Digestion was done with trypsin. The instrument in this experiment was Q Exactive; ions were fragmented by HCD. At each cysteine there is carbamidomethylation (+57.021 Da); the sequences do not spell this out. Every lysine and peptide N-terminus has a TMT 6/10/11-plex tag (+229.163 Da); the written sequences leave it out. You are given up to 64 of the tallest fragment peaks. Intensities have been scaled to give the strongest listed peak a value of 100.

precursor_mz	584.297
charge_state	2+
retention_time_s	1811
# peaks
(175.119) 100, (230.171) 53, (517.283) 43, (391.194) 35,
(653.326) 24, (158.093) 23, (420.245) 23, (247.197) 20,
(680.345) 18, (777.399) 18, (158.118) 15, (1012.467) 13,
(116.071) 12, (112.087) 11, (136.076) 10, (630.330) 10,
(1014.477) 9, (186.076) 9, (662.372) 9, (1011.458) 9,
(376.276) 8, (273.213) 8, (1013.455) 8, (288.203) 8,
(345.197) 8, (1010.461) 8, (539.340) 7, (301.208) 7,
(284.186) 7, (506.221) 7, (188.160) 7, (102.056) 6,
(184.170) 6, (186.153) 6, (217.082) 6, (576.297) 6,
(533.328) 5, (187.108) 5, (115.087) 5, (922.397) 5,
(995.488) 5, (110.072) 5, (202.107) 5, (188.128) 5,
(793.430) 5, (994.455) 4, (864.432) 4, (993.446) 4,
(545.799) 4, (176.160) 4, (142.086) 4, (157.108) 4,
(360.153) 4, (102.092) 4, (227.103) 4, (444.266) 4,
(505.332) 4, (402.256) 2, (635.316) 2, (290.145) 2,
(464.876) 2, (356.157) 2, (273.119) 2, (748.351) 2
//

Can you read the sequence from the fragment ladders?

The precursor sits at m/z 584.297 with charge 2+, so the neutral mass is 1166.579 Da.

For the y series, read from the C-terminus and start from water plus a proton (19.018):
y1 175.119: +156.101 = R
y3 391.194: +216.075 = a gap that could be D + T, or E + S
y4 506.221: +115.027 = D
y6 748.351: +242.130 = a gap that could be E + L/I
Last y ion to whole peptide (MH+): 419.24 = W(+3.99) with the terminal +229.16

b ladder, read from the N-terminal end, beginning with a proton (1.007):
b1 420.245: +419.238 = W(+3.99) with the terminal +229.16
b2 533.328: +113.083 = L/I
b3 662.372: +129.044 = E
b4 777.399: +115.027 = D
b5 864.432: +87.033 = S
Subtracting water and the last b ion from MH+: 285.14 = a gap that could be E + R, or V + W

The complement of y 175.119 lies 129.04 from b 864.432: E

Spectrum assigned to W[Trp->Kynurenin]LEDSER (calc. 1166.577 Da). The mass differences alone cannot distinguish L from I.

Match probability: 0.90
Fragment annotation:
175.119  y1
391.194  y3
506.221  y4
748.351  y6
420.245  b1
533.328  b2
662.372  b3
777.399  b4
864.432  b5
157.108  y1-H2O
158.093  y1-NH3
505.332  a2
102.056  imm(E)
112.087  imm(R-NH3)
230.171  cleaved tag